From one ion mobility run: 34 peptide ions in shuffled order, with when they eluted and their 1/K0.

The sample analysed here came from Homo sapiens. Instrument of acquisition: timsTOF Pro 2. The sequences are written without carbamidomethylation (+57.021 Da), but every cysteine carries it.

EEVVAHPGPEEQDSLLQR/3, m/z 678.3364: 53.9 min, 1/K0 0.909
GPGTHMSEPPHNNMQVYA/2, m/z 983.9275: 45.5 min, 1/K0 1.153
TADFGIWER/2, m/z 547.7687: 65.2 min, 1/K0 0.883
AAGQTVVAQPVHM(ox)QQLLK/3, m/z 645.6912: 50.3 min, 1/K0 0.960
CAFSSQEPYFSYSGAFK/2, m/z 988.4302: 75.8 min, 1/K0 1.168
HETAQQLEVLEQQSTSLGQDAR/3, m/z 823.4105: 63.4 min, 1/K0 0.990
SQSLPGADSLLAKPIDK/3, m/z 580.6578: 63.1 min, 1/K0 0.942
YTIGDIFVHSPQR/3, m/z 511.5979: 67.5 min, 1/K0 0.810
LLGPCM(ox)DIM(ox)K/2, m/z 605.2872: 47.9 min, 1/K0 0.944
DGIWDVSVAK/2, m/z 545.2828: 69.1 min, 1/K0 0.891
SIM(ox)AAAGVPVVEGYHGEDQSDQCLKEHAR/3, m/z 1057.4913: 53.9 min, 1/K0 1.172
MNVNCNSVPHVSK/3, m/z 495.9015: 38.5 min, 1/K0 0.807
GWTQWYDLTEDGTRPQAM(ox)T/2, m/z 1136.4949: 79.1 min, 1/K0 1.236
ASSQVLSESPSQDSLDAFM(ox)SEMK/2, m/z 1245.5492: 75.6 min, 1/K0 1.301
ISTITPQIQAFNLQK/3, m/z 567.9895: 76.4 min, 1/K0 0.885
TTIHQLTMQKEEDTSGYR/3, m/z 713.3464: 41.3 min, 1/K0 0.943
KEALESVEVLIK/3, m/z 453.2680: 65.5 min, 1/K0 0.801
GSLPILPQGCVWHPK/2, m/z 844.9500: 70.3 min, 1/K0 1.118
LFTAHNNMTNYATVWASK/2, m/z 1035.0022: 67.6 min, 1/K0 1.185
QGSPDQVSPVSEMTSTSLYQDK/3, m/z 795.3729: 69.1 min, 1/K0 1.043
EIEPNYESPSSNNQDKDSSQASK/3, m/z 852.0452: 34.0 min, 1/K0 0.978
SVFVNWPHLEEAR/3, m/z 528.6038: 70.5 min, 1/K0 0.842
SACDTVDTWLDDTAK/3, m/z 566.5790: 71.5 min, 1/K0 0.836
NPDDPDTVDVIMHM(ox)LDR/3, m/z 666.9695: 80.2 min, 1/K0 0.950
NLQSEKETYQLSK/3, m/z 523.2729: 35.5 min, 1/K0 0.838
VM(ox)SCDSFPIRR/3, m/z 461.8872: 39.8 min, 1/K0 0.804
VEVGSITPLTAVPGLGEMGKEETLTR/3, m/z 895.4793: 87.3 min, 1/K0 1.028
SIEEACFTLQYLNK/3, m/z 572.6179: 77.1 min, 1/K0 0.856
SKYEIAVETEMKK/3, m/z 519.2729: 41.0 min, 1/K0 0.856
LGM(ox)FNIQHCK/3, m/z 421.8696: 39.1 min, 1/K0 0.755
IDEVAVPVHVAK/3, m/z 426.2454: 52.7 min, 1/K0 0.795
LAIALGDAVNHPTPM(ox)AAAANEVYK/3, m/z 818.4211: 68.0 min, 1/K0 1.015
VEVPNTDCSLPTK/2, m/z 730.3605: 52.9 min, 1/K0 1.018
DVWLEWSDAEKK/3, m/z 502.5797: 68.4 min, 1/K0 0.817